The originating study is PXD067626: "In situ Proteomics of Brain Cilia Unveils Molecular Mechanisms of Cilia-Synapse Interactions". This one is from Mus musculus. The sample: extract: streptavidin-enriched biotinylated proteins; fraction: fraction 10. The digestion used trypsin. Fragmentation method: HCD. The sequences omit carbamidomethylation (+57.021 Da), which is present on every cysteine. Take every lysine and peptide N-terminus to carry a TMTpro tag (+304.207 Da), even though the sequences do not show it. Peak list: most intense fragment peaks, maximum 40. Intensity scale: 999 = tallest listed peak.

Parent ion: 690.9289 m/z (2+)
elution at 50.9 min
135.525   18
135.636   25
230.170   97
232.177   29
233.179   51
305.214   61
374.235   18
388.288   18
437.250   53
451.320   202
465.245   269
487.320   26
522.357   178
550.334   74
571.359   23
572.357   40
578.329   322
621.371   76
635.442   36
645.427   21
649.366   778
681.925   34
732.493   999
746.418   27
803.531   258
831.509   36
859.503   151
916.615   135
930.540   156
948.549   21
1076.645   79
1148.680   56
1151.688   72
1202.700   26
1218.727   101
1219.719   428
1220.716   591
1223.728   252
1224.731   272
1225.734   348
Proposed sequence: CLAPLAK
Chance of being right: 0.99
Mods: only the fixed ones; Elemental formula: C50[13C]14H111N11[15N]4O15S; Monoisotopic mass: 1379.8456 Da; Bonds covered: 6 of 6; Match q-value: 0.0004; Measured neutral mass: 1379.843 Da; Cleavage: one end was not made by the enzyme; Residues whose order the peaks leave open: none
Matched peaks:
135.525   18 = none
135.636   25 = none
230.170   97 = none
232.177   29 = none
233.179   51 = none
305.214   61 = tag ion
374.235   18 = none
388.288   18 = none
437.250   53 = a1
451.320   202 = y1
465.245   269 = b1
487.320   26 = none
522.357   178 = y2
550.334   74 = a2
571.359   23 = none
572.357   40 = none
578.329   322 = b2
621.371   76 = a3
635.442   36 = y3
645.427   21 = none
649.366   778 = b3
681.925   34 = prec-H2O^2
732.493   999 = y4
746.418   27 = b4
803.531   258 = y5
831.509   36 = a5
859.503   151 = b5
916.615   135 = y6
930.540   156 = b6
948.549   21 = none
1076.645   79 = none
1148.680   56 = none
1151.688   72 = none
1202.700   26 = none
1218.727   101 = none
1219.719   428 = none
1220.716   591 = none
1223.728   252 = none
1224.731   272 = none
1225.734   348 = none